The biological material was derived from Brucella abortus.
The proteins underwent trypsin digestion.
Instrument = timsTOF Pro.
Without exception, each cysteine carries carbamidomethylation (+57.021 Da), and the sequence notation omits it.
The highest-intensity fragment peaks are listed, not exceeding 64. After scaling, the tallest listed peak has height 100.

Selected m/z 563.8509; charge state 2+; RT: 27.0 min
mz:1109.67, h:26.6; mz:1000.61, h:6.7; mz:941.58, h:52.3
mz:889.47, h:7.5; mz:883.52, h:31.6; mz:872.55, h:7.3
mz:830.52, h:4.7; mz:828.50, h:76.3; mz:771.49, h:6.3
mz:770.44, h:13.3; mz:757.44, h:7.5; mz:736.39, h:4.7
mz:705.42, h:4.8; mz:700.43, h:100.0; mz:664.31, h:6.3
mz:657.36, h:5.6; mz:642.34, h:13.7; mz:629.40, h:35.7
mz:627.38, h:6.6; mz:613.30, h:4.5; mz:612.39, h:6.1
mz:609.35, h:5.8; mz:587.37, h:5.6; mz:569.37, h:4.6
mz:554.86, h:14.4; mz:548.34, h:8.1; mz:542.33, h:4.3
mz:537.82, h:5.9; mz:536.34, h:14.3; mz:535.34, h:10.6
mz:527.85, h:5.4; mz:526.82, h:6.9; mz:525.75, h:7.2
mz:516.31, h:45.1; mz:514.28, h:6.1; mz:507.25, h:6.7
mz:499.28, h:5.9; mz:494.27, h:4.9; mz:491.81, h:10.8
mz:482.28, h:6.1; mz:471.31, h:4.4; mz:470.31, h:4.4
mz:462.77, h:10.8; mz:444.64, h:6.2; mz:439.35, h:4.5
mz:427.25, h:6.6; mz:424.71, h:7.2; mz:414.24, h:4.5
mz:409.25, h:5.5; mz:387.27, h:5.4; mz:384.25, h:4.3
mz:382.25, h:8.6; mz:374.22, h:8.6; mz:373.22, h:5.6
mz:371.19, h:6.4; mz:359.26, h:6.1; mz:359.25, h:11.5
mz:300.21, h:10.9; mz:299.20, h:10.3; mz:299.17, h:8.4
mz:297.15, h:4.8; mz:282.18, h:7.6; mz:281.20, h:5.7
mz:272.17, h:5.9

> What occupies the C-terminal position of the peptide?
R (arginine).

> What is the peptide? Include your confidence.
  GKLQAIEIVR (high)

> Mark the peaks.
  387.27 y3
  516.31 y4
  629.40 y5
  700.43 y6
  828.50 y7
  941.58 y8
  535.34 y9++
  299.20 b3
  427.25 b8++
  499.28 y4-NH3
  462.77 y8-NH3++
  526.82 y9-NH3++
  281.20 b3-H2O
  282.18 b3-NH3
  409.25 b4-H2O

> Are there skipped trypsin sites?
Yes; the enzyme missed 1, after K2.